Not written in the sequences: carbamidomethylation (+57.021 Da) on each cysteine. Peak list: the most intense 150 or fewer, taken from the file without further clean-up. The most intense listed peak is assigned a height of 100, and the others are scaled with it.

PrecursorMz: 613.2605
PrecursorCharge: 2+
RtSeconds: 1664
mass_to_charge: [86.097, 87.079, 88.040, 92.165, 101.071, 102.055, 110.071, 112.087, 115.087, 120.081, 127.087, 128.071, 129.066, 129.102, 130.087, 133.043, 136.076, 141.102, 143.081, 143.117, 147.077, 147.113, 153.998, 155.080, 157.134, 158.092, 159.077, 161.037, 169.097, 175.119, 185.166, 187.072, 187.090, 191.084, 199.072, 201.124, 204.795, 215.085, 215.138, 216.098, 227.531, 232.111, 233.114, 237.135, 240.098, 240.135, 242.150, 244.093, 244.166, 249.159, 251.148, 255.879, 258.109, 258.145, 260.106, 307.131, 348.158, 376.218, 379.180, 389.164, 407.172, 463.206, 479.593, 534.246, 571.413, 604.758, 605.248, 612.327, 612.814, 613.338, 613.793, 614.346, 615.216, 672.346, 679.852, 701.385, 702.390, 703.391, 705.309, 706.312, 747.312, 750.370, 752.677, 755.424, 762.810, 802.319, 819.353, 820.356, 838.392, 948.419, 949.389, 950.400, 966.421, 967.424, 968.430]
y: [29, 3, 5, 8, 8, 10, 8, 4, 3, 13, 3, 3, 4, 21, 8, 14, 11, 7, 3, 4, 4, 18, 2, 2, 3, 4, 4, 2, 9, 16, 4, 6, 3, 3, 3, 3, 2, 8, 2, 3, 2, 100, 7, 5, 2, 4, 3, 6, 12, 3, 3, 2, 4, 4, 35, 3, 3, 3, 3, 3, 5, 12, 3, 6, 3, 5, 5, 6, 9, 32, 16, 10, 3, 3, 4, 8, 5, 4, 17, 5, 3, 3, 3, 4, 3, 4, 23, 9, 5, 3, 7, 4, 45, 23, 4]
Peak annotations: 175.119 -> y1 +R, 463.206 -> y4 +GAC, 534.246 -> y5 +A, 705.309 -> y7 +GN, 819.353 -> y8 +N, 966.421 -> y9 +F, 260.106 -> b2 +CV, 407.172 -> b3 +F, 158.092 -> y1-NH3, 949.389 -> y9-NH3, 389.164 -> b3-H2O, 133.043 -> a1, 232.111 -> a2, 379.180 -> a3, 604.758 -> precursor-NH3^2, 101.071 -> int AG-CO, 129.066 -> int AG, 112.087 -> Imm-R-NH3, 120.081 -> Imm-F, 233.114 -> a2+i, 706.312 -> y7+i, 820.356 -> y8+i, 950.400 -> y9-NH3+i, 967.424 -> y9+i, 968.430 -> y9+2i
Top hit: CVFNGNAGACR [very strong]
Formula: C48H76N18O16S2
Theoretical neutral mass: 1224.5128 Da
Error: -5.2 ppm
Bonds covered: 6 of 10
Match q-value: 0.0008
Species: Mus musculus
Observed mass: 1224.506 Da
Residues whose order the peaks leave open: C1-V2, G5-N6, G8-C10

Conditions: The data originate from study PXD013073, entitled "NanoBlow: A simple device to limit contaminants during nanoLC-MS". The specimen is from Mus musculus. Conditions of this sample: material: brain tryptic digest; dose: 100 ng peptide injected. The digesting enzyme was trypsin. Fragmentation was carried out by HCD, with Q Exactive as the instrument.